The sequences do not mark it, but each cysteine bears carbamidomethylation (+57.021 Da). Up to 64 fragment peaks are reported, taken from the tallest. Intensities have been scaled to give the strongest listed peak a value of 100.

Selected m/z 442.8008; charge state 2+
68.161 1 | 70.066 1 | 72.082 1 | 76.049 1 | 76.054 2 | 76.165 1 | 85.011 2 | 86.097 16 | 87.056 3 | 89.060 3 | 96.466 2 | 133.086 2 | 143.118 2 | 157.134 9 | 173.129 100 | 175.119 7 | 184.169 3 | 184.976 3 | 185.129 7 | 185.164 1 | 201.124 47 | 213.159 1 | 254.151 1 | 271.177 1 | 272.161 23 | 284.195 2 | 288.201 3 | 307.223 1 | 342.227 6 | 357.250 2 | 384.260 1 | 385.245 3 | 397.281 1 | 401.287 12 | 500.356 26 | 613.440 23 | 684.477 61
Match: SLALVLLR
Match probability: 99%
Other candidates: none in contention
Modified residues: none
Elemental formula: C41H77N11O10
Calculated monoisotopic mass: 883.5855 Da
Precursor error: +1.8 ppm
Explained intensity: 91%
Organism: Pristionchus pacificus
Stretches of unproven order: S1-L2
Explained peaks:
y1+	175.119
y2+	288.201
y3+	401.287
y4+	500.356
y5+	613.440
y5++	307.223
y6+	684.477
b2+	201.124
b3+	272.161
b4+	385.245
y2-NH3+	271.177
y3-NH3+	384.260
b3-H2O+	254.151
a2+	173.129
a4+	357.250
int. LA-CO	157.134
int. LA	185.129
int. LV-CO	185.164
int. LV	213.159
int. ALV	284.195
int. LALV	397.281
immonium V	72.082
immonium L/I	86.097

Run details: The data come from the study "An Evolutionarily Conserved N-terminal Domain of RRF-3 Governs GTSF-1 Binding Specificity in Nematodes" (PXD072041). The study's record names Caenorhabditis briggsae and Pristionchus pacificus. The sample: material: whole animals (gravid adults); genotype: wild type; treatment: IgG control (rabbit IgG); time: adult; extract: immunoprecipitation. Proteins were proteolysed with trypsin. Run on Q Exactive Plus, fragmented with HCD.